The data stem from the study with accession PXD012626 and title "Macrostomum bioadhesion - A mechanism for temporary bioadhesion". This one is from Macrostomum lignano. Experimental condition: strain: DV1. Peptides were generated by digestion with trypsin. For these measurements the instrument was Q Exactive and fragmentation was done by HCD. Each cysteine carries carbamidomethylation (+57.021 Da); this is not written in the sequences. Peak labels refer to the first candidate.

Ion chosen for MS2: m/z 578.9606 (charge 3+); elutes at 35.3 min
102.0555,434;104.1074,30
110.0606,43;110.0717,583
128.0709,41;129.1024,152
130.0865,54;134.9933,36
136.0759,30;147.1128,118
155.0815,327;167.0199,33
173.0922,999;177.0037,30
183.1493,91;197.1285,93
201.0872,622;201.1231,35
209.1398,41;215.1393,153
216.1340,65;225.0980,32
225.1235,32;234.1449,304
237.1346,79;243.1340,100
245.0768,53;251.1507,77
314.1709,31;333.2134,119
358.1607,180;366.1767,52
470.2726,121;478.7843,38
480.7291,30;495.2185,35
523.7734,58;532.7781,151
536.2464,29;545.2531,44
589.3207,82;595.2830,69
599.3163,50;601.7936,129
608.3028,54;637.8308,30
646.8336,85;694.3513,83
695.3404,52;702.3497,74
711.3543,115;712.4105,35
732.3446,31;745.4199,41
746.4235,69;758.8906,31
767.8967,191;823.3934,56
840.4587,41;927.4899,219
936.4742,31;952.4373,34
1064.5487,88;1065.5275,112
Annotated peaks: 102.0555 [E immonium]; 110.0717 [H immonium]; 129.1024 [y_1-H2O]; 130.0865 [y_1-NH3]; 147.1128 [y_1]; 173.0922 [a_2]; 201.0872 [b_2]; 209.1398 [internal-HV-CO]; 215.1393 [internal-EL-CO]; 216.1340 [y_2-H2O]; 225.0980 [internal-HS]; 225.1235 [internal-EL-H2O]; 234.1449 [y_2]; 237.1346 [internal-HV]; 243.1340 [internal-EL]; 245.0768 [internal-ED]; 251.1507 [internal-LH]; 314.1709 [b_3]; 333.2134 [y_3]; 358.1607 [internal-LED]; 366.1767 [internal-DLH]; 470.2726 [y_4]; 495.2185 [internal-EDLH]; 523.7734 [y_9-H2O++]; 532.7781 [y_9++]; 589.3207 [y_10++]; 599.3163 [y_5]; 637.8308 [y_11-H2O++]; 646.8336 [y_11++]; 702.3497 [y_12-H2O++]; 711.3543 [y_12++]; 758.8906 [y_13-H2O++]; 767.8967 [y_13++]; 840.4587 [y_7]; 927.4899 [y_8]; 1064.5487 [y_9]
Proposed sequence: AELEDLHSQLEHVSK, 99%
Mods: none | Formula: C74H119N21O27 | Error: +0.9 ppm | Matched intensity: 77% | Bonds covered: 12 of 14 | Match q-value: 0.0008 | Order taken from the database: A1-E2, Q9-L10